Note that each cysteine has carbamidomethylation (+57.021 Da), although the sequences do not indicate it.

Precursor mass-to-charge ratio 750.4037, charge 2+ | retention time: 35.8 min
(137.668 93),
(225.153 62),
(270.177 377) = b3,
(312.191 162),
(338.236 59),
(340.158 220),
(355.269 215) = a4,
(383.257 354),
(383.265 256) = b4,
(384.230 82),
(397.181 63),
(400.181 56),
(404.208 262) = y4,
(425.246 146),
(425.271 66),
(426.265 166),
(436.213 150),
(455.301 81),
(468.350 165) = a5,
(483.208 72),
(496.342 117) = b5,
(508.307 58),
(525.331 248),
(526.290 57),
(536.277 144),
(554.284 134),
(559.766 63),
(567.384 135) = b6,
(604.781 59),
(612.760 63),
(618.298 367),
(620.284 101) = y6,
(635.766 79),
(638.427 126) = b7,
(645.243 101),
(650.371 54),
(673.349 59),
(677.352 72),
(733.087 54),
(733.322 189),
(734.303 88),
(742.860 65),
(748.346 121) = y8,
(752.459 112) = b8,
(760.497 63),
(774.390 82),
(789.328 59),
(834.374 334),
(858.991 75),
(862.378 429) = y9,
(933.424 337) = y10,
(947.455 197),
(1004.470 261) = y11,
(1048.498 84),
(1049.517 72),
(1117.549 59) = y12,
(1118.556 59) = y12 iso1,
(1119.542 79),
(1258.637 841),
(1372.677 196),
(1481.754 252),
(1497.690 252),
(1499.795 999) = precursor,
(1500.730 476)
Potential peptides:
1. IGVIIAANGATDDAAK, probability 99%
Chemical formula: C64H110N18O23
Error: -4.2 ppm
Intensity explained: 38%
Backbone bonds with an ion: 8 of 15
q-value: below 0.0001
Measured neutral mass: 1498.793 Da
Stretches of unproven order: I1-V3, G9-A10, T11-D12, D13-K16

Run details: Digest: trypsin.